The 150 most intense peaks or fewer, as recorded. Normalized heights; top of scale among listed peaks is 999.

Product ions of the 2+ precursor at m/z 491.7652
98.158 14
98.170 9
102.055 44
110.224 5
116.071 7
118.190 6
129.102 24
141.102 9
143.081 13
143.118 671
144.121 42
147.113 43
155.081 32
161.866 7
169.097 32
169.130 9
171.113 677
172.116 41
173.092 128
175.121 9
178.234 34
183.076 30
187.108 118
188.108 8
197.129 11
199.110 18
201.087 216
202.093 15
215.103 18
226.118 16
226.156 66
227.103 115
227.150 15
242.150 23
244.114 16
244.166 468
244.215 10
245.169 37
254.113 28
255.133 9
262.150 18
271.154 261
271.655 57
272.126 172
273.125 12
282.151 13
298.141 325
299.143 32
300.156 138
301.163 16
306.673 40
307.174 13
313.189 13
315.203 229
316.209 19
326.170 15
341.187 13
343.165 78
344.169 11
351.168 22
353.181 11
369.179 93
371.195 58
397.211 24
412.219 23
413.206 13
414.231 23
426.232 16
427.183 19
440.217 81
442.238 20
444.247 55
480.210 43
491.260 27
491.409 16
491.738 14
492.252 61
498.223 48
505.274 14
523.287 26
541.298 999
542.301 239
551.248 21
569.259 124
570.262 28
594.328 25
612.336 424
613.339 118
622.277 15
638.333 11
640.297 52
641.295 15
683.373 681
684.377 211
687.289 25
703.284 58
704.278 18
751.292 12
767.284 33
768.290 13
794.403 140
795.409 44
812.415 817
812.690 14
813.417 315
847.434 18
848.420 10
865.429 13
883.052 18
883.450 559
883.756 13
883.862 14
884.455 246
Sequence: LDAALGASPPA (fairly high)
Modifications: none
Elemental formula: C43H71N11O15
Monoisotopic mass: 981.5131 Da
Precursor mass error: +2.8 ppm
Matched intensity: 29%
Bonds covered: 5 of 10
Precursor neutral mass: 981.516 Da
Cleavage: one end was not made by the enzyme
Stretches of unproven order: L1-A3, L5-G6, S8-P9, P10-A11
Ion assignments: y2 187.108, y8 683.373, b3 300.156, b4 371.195, b6 541.298, b7 612.336, y2-H2O 169.097, b4-H2O 353.181, b6-H2O 523.287, b7-H2O 594.328, internal ALG 242.150, internal AALG 313.189, b6 M+1 542.301, b7 M+1 613.339, y8 M+1 684.377

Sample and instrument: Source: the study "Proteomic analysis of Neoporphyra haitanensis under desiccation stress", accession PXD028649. Source species: Pyropia haitanensis. The study asks how the intertidal red alga Neoporphyra haitanensis responds at the protein level to desiccation and rehydration cycling. Thalli were air-dried to set relative water contents and then rehydrated. These runs compare fully hydrated thalli with thalli dried to 5% relative water content, using label-free proteomics. Sample conditions: material: thalli; treatment: hydrated (control). For digestion, trypsin was used. Acquisition: HCD on Orbitrap Fusion Lumos.